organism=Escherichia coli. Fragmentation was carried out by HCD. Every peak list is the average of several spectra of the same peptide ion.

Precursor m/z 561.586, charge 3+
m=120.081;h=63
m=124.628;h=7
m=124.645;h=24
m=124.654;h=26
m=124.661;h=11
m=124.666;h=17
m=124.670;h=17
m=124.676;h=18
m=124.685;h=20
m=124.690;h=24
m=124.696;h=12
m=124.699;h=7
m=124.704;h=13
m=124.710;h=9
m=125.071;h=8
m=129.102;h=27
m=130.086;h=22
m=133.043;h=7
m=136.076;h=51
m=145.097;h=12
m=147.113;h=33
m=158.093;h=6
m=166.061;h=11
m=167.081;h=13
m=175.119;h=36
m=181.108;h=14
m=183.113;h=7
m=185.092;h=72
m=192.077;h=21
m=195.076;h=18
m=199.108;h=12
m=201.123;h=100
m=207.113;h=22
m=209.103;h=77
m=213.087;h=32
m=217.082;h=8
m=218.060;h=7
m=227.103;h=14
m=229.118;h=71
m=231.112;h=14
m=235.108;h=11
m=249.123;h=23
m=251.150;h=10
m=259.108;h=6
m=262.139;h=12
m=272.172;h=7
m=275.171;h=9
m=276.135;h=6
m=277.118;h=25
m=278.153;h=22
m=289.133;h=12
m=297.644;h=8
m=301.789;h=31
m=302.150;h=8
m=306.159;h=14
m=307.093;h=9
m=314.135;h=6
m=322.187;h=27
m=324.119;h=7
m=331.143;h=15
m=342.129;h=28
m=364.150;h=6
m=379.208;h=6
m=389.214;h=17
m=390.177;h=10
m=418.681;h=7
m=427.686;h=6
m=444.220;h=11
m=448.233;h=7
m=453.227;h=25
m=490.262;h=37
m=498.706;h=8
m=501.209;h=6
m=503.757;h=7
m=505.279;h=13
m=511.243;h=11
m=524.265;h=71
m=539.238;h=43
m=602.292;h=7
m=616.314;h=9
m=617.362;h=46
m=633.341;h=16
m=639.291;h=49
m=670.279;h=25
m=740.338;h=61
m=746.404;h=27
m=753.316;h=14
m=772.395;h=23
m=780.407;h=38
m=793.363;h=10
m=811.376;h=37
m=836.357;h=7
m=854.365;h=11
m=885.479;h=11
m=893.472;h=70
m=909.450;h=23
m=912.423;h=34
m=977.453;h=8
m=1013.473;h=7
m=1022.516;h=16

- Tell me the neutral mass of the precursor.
  1681.736 Da, the result of (m/z minus 1.00728) times 3.

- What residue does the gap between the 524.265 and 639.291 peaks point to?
  The residue matching the gap of 115.026 is aspartate (D), residue mass 115.027.

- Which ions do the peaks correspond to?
  y1 = 175.119 | y2 = 306.159 | y3 = 453.227 | y4 = 524.265 | y5 = 639.291 | y6 = 740.338 | y7 = 811.376 | y8 = 912.423 | y9 = 1013.473 | b2 = 209.103 | b3 = 322.187 | b4 = 379.208 | b5 = 539.238 | b6 = 670.279 | y1-NH3 = 158.093 | y2-NH3 = 289.133 | y7-H2O = 793.363 | b7-H2O = 753.316 | b8-H2O = 854.365 | b8-H2O++ = 427.686 | a2 = 181.108 | a5 = 511.243 | int IGC[Carbamidomethyl] = 331.143 | imm. F = 120.081 | imm. C(cam) = 133.043

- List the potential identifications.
  AHIGC[Carbamidomethyl]MTTATDAFMR
Est. probability: 0.99
Alternative assignments: nothing close